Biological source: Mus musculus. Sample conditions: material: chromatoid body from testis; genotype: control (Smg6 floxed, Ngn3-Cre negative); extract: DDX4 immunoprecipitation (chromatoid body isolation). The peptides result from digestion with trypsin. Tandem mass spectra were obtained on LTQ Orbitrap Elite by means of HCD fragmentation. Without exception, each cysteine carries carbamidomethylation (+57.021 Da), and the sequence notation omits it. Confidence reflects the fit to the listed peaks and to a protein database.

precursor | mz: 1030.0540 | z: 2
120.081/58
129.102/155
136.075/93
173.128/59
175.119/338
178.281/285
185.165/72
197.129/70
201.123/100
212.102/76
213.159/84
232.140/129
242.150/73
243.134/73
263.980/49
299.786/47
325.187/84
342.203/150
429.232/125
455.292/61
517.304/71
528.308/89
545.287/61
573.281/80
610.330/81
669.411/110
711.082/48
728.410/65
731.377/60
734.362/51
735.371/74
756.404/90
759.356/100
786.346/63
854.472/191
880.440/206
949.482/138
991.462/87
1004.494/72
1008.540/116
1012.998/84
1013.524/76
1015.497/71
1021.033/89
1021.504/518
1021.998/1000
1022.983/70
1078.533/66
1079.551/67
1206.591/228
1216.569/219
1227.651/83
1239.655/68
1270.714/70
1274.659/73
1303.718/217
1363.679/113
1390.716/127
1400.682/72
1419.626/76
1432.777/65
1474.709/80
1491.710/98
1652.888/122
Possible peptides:
- AGLAGTREPQFVYPNILGR - good, 90%
Modifications: none
Mass error: -3.7 ppm
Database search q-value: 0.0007
Protein: Actin-related protein T3 (Actrt3, Q8BXF8)
Protein positions: 19-37
Neutral mass: 2058.093 Da
Stretches of unproven order: A1-L3, A4-R7, P9-V12, P14-L17
Fragment assignments: 175.119 is y1 | 232.140 is y2 | 669.411 is y6 | 1303.718 is y11 | 1432.777 is y12 | 242.150 is b3 | 756.404 is b8 | 1227.651 is b12 | 1390.716 is b13 | 610.330 is b7-17 | 735.371 is b14-18^2 | 728.410 is a8 | 325.187 is internal PNI | 120.081 is F immonium | 136.075 is Y immonium